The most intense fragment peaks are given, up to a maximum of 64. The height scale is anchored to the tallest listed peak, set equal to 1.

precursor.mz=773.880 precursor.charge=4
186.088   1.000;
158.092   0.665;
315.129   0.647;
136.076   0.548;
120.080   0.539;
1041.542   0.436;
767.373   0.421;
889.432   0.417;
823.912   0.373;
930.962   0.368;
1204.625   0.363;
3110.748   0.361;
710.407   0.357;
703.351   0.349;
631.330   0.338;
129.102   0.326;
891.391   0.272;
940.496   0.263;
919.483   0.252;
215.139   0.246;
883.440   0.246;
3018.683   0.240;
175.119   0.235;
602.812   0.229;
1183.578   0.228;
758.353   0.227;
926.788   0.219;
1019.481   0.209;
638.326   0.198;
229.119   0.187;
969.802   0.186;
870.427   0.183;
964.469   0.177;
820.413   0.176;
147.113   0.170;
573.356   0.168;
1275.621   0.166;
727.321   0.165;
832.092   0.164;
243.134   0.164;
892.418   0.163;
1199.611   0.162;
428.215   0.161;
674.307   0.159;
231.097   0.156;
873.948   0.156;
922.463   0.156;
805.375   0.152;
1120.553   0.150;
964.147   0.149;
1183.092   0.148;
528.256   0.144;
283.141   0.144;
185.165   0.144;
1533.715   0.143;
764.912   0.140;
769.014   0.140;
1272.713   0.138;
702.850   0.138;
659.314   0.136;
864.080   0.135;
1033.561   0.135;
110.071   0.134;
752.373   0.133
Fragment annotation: 110.07 immonium H, 120.08 immonium F, 136.08 immonium Y, 158.09 a2, 175.12 y1, 186.09 b2, 215.14 internal EI-CO, 229.12 internal LD, 231.10 internal TE, 243.13 internal EI, 315.13 b3, 428.22 b4, 573.36 y4, 602.81 y9(2+), 638.33 y10(2+), 674.31 b12(2+), 702.85 y11(2+), 710.41 y5, 758.35 y12-H2O(2+), 767.37 y12(2+), 823.91 y13(2+), 922.46 y15-NH3(2+), 926.79 y23(3+), 930.96 y15(2+), 940.50 y7, 969.80 y24(3+), 1041.54 y8, 1183.09 y19(2+), 1204.63 y9, 1533.72 y12
Plausible peptides:
1. NAEIGN(+0.98)KDFELDVLEEAYTTEHWLVR, 0.80
2. NAEIGNKDFELDVLEEAYTTEHWLVR picked at isotope +1, 0.05
3. anything else, 0.15
Deamidation and a 13C precursor both add about 1 Da.
Organism: Mus musculus | Measured neutral mass: 3091.491 Da

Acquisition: Sample organism: Mus musculus. Sample details: material: primary myoblasts; genotype: floxed control (Tnf flox); time: 2 days differentiation; extract: nuclear protein fraction. The proteins were cleaved with trypsin. For these measurements the instrument was Orbitrap Exploris 480 and fragmentation was done by HCD.